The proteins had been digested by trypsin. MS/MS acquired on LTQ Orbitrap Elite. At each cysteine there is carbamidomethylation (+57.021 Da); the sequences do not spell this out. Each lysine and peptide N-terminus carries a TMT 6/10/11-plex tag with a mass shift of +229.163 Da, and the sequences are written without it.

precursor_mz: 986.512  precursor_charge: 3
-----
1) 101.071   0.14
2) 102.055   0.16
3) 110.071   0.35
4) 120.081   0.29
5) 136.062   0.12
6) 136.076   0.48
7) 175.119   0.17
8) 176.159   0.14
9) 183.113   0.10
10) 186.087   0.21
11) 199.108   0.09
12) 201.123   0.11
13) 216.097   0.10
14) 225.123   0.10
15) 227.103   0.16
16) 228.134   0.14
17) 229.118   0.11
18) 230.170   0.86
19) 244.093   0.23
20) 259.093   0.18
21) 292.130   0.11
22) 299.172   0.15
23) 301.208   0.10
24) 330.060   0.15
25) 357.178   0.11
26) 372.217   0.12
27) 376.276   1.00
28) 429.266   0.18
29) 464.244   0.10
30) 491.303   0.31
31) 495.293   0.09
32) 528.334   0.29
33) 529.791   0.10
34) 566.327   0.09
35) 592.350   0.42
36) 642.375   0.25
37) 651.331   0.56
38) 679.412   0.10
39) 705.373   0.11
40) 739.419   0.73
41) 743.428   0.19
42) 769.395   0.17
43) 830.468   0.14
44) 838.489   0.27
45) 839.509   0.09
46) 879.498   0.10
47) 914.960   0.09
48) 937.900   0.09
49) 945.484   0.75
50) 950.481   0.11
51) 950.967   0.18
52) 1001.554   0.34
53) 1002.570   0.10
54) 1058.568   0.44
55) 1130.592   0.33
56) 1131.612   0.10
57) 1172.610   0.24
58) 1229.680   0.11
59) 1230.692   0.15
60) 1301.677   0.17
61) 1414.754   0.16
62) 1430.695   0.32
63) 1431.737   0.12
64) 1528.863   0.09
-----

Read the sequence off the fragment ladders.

The precursor sits at m/z 986.512 with charge 3+, so the neutral mass is 2956.514 Da.

Take water plus a proton (19.018) as the start and read the y series from the C-terminus:
y1 376.276: +357.258 = K(+229.16)
y2 491.303: +115.027 = D
y3 592.350: +101.047 = T
y4 739.419: +147.069 = F
y5 838.489: +99.070 = V
y6 1001.554: +163.065 = Y
y7 1130.592: +129.038 = E
y 1414.754: +284.162 = a gap (could be Q + R, in either order)
From the last y ion to the intact peptide (MH+): 1542.77 = a gap, not read here

The b series is read from the N-terminus and starts from a proton (1.007):
b1 301.208: +300.201 = A with the terminal +229.16
b2 429.266: +128.058 = Q
b3 528.334: +99.068 = V
b4 642.375: +114.041 = N
b5 743.428: +101.053 = T
b7 945.484: +202.056 = a gap (could be D + S, in either order)
b8 1058.568: +113.084 = L/I
b9 1172.610: +114.042 = N
b11 1430.695: +258.085 = maybe E + E

b 1430.695 plus y 1414.754 differs from the neutral mass plus two protons by 113.08 = L/I

The steps fix AQVNT(202.056 Da)LN(258.085 Da)L(284.162 Da)EYVFTDK, where a mass stands for residues that they leave open. Each L may be isoleucine.

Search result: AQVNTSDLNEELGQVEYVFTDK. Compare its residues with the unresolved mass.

- SD: calculated 202.059, observed 202.056
- EE: calculated 258.085, observed 258.085
- GQV: calculated 284.148, observed 284.162
Its calculated mass is 2956.507 Da, and the precursor gives 2956.514.

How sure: almost certain, 99%
What each peak is: 376.276 (y(1)), 230.170 (tag ion), 945.484 (b(7)), 739.419 (y(4)), 136.076 (imm(Y)), 1058.568 (b(8)), 592.350 (y(3)), 1001.554 (y(6)), 1130.592 (y(7)), 1430.695 (b(11)), 491.303 (y(2)), 528.334 (b(3)), 120.081 (imm(F)), 838.489 (y(5)), 642.375 (b(4)), 1172.610 (b(9)), 244.093 (int NE), 186.087 (int GQ), 743.428 (b(5)), 259.093 (int EE), 429.266 (b(2)), 102.055 (imm(E)), 1414.754 (y(10)), 299.172 (int LGQ), 101.071 (imm(Q)), 228.134 (int QV), 229.118 (int DL), 950.481 (y(14)^2), 201.123 (int DL-CO), 357.178 (int LNE), 216.097 (int NT), 301.208 (b(1))